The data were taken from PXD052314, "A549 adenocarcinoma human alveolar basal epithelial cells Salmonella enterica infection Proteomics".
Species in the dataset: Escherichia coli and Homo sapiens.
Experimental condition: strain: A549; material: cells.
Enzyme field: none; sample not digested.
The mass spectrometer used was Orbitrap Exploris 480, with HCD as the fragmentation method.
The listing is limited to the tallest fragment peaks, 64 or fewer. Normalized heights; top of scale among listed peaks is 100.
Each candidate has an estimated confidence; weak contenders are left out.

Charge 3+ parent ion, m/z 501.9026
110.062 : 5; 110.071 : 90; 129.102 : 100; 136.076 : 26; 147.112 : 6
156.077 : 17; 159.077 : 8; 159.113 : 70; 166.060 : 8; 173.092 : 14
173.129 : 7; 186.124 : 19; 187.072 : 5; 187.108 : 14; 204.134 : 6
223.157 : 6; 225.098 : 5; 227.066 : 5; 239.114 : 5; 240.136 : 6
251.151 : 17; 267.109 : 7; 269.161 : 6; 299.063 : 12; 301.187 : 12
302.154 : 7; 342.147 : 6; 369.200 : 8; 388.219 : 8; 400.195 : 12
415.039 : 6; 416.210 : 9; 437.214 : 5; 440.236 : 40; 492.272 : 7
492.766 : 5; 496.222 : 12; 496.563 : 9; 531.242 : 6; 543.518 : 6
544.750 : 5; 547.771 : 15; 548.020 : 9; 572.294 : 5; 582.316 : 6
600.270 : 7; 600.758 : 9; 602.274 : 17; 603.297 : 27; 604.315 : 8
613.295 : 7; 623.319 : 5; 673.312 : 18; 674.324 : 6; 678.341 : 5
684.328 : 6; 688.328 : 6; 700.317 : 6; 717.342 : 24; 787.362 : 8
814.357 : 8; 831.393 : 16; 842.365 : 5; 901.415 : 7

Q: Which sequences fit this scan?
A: TGKEDAANNYARGH
Conf.: secure, 99%

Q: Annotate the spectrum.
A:
110.07: Imm-H
136.08: Imm-Y
156.08: y1
159.08: b2
186.12: GK internal
187.07: DA internal
269.16: b3-H2O
302.15: y5²⁺
369.20: y3
388.22: a4
416.21: b4
440.24: y4
496.22: p-NH3³⁺
531.24: b5
544.75: y10²⁺
600.27: y11-H2O²⁺
600.76: y11-NH3²⁺
602.27: b6
603.30: y5
673.31: b7
700.32: y6-NH3
717.34: y6
787.36: b8
814.36: y7-NH3
831.39: y7
901.42: b9

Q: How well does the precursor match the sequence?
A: That is an error of -0.2 ppm, since the calculated m/z is 501.9027.

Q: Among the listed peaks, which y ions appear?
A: y1, y3, y4, y5, y6, y7 and y10.